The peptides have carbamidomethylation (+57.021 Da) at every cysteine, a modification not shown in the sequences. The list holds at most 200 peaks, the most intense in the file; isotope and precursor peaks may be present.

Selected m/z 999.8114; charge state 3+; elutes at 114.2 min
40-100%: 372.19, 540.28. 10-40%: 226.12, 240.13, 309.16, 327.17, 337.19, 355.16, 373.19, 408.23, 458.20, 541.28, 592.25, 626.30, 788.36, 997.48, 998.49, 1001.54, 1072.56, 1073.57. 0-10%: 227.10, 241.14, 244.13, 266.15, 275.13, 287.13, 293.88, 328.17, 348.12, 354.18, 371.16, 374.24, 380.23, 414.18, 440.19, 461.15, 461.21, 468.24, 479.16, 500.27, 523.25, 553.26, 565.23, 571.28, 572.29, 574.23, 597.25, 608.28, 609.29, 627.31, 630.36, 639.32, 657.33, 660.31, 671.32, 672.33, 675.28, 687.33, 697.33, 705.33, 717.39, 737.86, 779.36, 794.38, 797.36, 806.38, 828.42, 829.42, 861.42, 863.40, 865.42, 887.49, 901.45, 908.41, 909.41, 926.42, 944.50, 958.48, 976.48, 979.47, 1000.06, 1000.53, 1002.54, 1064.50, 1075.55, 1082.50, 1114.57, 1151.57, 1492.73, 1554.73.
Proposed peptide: LSEMMITLGVEPEPSEGSLPQTMPAPAAN, highly likely, 90%
Modifications: none; Calculated mass: 2996.4181 Da; Mass error: -1.9 ppm; Explained intensity: 69%; Backbone bonds with an ion: 11 of 28; Protein: Ancillary SecYEG translocon subunit/Cell division coordinator CpoB TPR domain-containing protein (Pden_2425, A1B4R8); Protein positions: 218-246; Neutral mass: 2996.412 Da
Labelled peaks: 372.19 is y4 | 540.28 is y6 | 240.13 is int. APA | 997.48 is y10 | 355.16 is y4-NH3 | 408.23 is int. PAPAA | 788.36 is b7-H2O | 226.12 is int. PQ | 309.16 is int. PQT-H2O | 626.30 is int. PQTMPA | 998.49 is y10 iso1 | 373.19 is y4 iso1 | 541.28 is y6 iso1 | 337.19 is int. PAPA | 327.17 is int. PQT | 592.25 is b5 | 458.20 is int. PQTM | 227.10 is int. EP | 806.38 is b7 | 901.45 is b8-H2O | 571.28 is int. PSEGSL | 705.33 is b6 | 574.23 is b5-H2O | 523.25 is y6-NH3 | 976.48 is b9 | 371.16 is int. PSEG | 348.12 is int. SEM | 1075.55 is b10 | 671.32 is y7 | 241.14 is int. APA iso1 | 479.16 is int. SEMM | 461.21 is b4 | 979.47 is y10-H2O | 958.48 is b9-H2O | 597.25 is int. PEPSEG | 275.13 is y3 | 266.15 is int. PAP | 354.18 is y4-H2O | 328.17 is int. PQT iso1

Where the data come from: The sample was taken from Paracoccus denitrificans PD1222. Sample conditions: strain: PD1222; material: cells; time: mid-exponential phase; extract: SDS lysate, tryptic peptides (SP3). The protease here was trypsin. These spectra were measured on Q Exactive.